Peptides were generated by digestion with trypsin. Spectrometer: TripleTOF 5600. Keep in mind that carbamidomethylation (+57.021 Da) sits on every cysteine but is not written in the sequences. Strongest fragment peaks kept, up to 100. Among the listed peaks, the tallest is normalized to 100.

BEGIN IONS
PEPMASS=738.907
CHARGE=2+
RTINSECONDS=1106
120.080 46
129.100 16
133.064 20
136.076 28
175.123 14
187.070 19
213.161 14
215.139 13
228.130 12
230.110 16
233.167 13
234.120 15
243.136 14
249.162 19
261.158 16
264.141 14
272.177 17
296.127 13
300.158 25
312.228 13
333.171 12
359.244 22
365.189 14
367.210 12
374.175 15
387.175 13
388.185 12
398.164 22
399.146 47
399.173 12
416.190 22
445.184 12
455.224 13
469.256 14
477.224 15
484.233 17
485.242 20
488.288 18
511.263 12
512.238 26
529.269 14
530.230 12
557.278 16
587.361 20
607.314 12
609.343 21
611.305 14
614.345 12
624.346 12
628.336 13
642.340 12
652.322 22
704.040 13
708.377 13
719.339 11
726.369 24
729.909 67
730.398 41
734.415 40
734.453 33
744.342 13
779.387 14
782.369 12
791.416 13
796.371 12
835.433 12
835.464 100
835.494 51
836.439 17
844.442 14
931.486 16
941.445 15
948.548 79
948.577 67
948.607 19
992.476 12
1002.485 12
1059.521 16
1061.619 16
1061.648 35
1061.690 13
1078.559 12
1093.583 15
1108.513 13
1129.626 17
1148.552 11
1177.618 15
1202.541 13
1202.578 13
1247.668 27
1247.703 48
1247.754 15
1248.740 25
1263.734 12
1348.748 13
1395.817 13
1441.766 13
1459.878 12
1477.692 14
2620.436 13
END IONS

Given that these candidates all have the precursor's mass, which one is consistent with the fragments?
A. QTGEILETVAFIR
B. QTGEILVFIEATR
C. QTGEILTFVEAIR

(C)
A count of matched b and y ions gives 9 for A, 9 for B and 13 for C.

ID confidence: very high
Marked peaks:
  120.080 Imm-F
  230.110 b2
  300.158 int. GEI
  359.244 y3
  398.164 b4-H2O
  399.146 b4-NH3
  488.288 y4
  512.238 b5-NH3
  529.269 b5
  587.361 y5
  624.346 y11²⁺
  642.340 b6
  726.369 b7-NH3
  729.909 prec-H2O²⁺
  730.398 prec-NH3²⁺
  734.415 y6
  835.464 y7
  948.548 y8
  1061.648 y9
  1247.703 y11
  1348.748 y12